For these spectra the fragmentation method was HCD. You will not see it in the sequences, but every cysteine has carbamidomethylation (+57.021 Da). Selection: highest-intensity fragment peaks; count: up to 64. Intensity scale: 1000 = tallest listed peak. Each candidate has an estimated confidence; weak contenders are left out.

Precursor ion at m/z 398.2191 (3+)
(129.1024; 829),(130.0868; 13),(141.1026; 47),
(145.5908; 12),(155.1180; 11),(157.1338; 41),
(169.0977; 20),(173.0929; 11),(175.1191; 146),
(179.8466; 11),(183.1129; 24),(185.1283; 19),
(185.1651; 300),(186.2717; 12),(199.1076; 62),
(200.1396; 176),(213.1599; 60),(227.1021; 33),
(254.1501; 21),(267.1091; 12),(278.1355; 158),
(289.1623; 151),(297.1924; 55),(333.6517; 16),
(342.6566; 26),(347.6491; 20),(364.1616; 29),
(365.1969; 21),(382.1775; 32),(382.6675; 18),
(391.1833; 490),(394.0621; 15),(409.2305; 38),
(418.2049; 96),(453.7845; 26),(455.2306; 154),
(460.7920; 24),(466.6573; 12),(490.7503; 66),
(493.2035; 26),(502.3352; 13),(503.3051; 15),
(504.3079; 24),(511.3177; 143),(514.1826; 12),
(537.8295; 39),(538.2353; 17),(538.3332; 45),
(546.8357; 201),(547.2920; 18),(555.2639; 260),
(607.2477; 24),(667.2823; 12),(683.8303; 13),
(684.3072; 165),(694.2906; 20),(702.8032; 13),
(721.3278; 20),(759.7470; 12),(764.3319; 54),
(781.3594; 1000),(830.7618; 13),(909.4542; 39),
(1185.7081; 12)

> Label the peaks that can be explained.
[(175.12, "y1 +R"), (289.16, "y2 +N"), (418.20, "y3 +E"), (555.26, "y4 +H"), (278.14, "y4 2+"), (684.31, "y5 +E"), (342.66, "y5 2+"), (781.36, "y6 +P"), (391.18, "y6 2+"), (909.45, "y7 +K"), (455.23, "y7 2+"), (490.75, "y8 2+ +A"), (547.29, "y9 2+ +L"), (365.20, "y9 3+"), (213.16, "b2 +VL"), (538.24, "y4-NH3"), (667.28, "y5-NH3"), (333.65, "y5-H2O 2+"), (764.33, "y6-NH3"), (382.18, "y6-H2O 2+"), (382.67, "y6-NH3 2+"), (185.17, "a2"), (157.13, "internal-LA-CO"), (185.13, "internal-LA"), (199.11, "internal-PE-CO"), (200.14, "internal-AK"), (227.10, "internal-PE"), (267.11, "internal-EH"), (297.19, "internal-AKP"), (364.16, "internal-PEH"), (493.20, "internal-PEHE"), (607.25, "internal-PEHEN")]

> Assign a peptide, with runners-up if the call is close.
VLAKPEHENR
Match confidence: very high, 99%
Alternatives: nothing close